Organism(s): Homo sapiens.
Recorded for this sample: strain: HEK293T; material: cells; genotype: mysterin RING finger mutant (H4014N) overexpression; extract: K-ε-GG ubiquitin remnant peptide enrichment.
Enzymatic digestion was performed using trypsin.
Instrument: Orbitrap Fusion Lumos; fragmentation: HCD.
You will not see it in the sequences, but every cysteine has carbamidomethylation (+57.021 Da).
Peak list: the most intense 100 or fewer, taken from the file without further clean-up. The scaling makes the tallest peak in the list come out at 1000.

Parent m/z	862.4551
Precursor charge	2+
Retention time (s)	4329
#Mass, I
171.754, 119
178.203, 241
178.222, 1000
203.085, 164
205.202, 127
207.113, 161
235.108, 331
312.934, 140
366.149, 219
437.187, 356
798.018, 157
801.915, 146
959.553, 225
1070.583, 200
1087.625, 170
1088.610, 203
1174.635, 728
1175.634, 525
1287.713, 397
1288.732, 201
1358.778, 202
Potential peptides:
* SFMALSQDIQK[GG]TIK | 80%
* SFMALSQDIQKTIK[GG] | 10%
The site of the modification is ambiguous.
Source protein: Caprin-1 (CAPRIN1, Q14444); Position in protein: 115-128
Annotated peaks for the first candidate: y7 at 959.553 | y8 at 1087.625 | y9 at 1174.635 | y10 at 1287.713 | y11 at 1358.778 | b2 at 235.108 | b3 at 366.149 | b4 at 437.187 | y8-NH3 at 1070.583 | a2 at 207.113 | int. MA at 203.085 | y9 iso1 at 1175.634